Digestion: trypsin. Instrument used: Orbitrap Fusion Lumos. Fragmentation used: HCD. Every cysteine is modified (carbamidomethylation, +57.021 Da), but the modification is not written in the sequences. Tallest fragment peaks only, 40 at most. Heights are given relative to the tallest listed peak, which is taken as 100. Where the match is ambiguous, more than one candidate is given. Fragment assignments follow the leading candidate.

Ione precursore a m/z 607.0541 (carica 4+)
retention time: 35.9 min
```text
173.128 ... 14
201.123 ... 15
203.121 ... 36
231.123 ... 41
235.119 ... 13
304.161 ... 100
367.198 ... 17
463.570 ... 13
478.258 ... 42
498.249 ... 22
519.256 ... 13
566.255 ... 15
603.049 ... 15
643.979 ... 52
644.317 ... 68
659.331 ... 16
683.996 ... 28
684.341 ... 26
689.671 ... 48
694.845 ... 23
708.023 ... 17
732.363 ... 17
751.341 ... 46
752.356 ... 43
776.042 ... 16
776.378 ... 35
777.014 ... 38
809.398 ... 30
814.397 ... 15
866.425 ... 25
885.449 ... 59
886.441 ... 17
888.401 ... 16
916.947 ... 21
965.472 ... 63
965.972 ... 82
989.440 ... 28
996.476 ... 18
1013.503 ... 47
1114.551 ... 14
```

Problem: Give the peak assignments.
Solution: 304.16 y2 +ER; 566.26 y4 +FD; 751.34 y6 +GQ; 888.40 y7 +H; 989.44 y8 +T; 659.33 y11^2 +SKI; 694.85 y12^2 +A; 463.57 y12^3; 752.36 y13^2 +D; 866.43 y15^2 +DL; 916.95 y16^2 +T; 965.47 y17^2 +P; 643.98 y17^3; 689.67 y18^3 +H; 732.36 y19^3 +K; 776.04 y20^3 +M; 809.40 b7; 519.26 b9^2 +LD; 708.02 b19^3; 478.26 b4-18; 203.12 a2; 235.12 int(HP); 644.32 y17^3 isotope; 776.38 y20^3 isotope; 965.97 y17^2 isotope

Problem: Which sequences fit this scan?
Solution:
  VMKHPTDLDASKITHGQFDER - confident, 99%
Likely also present: VTQSNFAVGYK [z=2] - 201.12 b2; 367.20 y3; 885.45 y8; 1013.50 y9; 1114.55 y10